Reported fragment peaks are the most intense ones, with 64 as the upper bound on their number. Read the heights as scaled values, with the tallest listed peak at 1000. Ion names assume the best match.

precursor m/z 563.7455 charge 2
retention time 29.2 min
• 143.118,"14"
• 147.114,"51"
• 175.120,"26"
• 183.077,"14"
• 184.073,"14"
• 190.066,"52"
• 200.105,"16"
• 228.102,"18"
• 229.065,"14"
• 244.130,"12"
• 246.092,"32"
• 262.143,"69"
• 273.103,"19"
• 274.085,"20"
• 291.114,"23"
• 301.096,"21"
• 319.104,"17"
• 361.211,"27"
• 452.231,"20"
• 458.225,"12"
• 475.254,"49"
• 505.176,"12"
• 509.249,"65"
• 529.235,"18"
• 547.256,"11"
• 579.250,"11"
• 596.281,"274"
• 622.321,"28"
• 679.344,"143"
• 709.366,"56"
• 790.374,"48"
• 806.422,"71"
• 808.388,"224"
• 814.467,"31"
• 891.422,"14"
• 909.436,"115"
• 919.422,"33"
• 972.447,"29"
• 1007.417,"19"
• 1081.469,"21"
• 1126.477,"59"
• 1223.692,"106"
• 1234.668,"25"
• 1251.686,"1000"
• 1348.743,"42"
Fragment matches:
147.11 → y1
262.14 → y2
361.21 → y3
475.25 → y4
622.32 → y5
679.34 → y6
808.39 → y7
909.44 → y8
505.18 → b4
244.13 → y2-H2O
458.23 → y4-NH3
790.37 → y7-H2O
891.42 → y8-H2O
301.10 → b2-H2O
190.07 → a1
291.11 → a2
Best hit: (+57.02)-C(+57.02)TEGFNVDK (90%)
Mods: carbamidomethylation on the N-terminus and carbamidomethylation on C1 | Molecular formula: C46H71N13O18S | Theoretical neutral mass: 1125.4761 Da | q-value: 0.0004 | Species: Homo sapiens | Neutral mass: 1125.476 Da | Residues the ladder does not order: none

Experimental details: The biological material was derived from Homo sapiens. Recorded for this sample: material: laser-microdissected glomeruli (FFPE kidney biopsy); clinical group: dense deposit disease. Cleaved with trypsin.